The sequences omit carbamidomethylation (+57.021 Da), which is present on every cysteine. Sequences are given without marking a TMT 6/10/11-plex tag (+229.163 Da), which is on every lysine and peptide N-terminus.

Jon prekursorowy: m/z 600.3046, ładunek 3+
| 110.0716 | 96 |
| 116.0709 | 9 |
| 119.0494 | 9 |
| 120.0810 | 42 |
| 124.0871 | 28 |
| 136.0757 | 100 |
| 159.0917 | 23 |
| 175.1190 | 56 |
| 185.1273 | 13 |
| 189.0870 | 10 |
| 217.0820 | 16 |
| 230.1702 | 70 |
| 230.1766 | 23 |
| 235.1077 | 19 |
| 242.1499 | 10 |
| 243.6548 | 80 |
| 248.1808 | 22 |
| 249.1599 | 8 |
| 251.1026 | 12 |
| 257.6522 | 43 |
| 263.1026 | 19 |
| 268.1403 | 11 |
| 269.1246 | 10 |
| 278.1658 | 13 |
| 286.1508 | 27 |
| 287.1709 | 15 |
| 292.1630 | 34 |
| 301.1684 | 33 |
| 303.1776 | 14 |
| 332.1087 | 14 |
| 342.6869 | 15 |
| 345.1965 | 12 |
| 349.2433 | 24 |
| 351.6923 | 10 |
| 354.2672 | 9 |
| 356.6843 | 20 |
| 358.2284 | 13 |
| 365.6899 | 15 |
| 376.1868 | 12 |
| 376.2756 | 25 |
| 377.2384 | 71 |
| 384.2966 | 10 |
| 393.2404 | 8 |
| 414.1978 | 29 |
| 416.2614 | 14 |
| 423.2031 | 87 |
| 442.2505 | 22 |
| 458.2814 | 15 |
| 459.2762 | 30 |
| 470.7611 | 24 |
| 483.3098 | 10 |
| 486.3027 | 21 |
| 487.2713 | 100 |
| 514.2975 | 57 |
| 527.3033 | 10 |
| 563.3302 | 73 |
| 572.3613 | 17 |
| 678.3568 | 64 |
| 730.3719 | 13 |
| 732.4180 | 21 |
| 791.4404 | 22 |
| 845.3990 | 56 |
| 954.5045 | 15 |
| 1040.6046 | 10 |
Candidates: {"FHSEDYIDFLQR": "99%"}
Mods: only the fixed ones
Molecular formula: C80[13C]4H120N19[15N]O24
Monoisotopic mass: 1797.8889 Da
Precursor mass error: +1.7 ppm
Bond coverage: 11 of 11
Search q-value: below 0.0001
From protein: Histone deacetylase 3 (HDAC3, O15379)
Taxon: Homo sapiens
Stretches of unproven order: none
Assignments:
imm H 110.07
imm F 120.08
imm Y 136.08
y1 175.12
int. SE-CO 189.09
int. SE 217.08
whole tag 230.17
int. DF-CO 235.11
int. LQ 242.15
b2 2+ 257.65
int. DF 263.10
y2-NH3 286.15
b3-H2O 2+ 292.16
b3 2+ 301.17
y2 303.18
int. SED 332.11
a1 349.24
b4-H2O 2+ 356.68
b4 2+ 365.69
int. IDF 376.19
b1 377.24
b5-H2O 2+ 414.20
y3 416.26
b5 2+ 423.20
a2 486.30
b2 514.30
y4 563.33
y5 678.36
b4 730.37
y6 791.44
b5 845.40
y7 954.50

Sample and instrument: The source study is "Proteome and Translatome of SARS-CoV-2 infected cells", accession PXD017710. The analysed material came from Homo sapiens. The sample: run type: fraction series; material: cells; fraction: 4. Protein cleavage by trypsin. Instrument and fragmentation method: Q Exactive HF, HCD.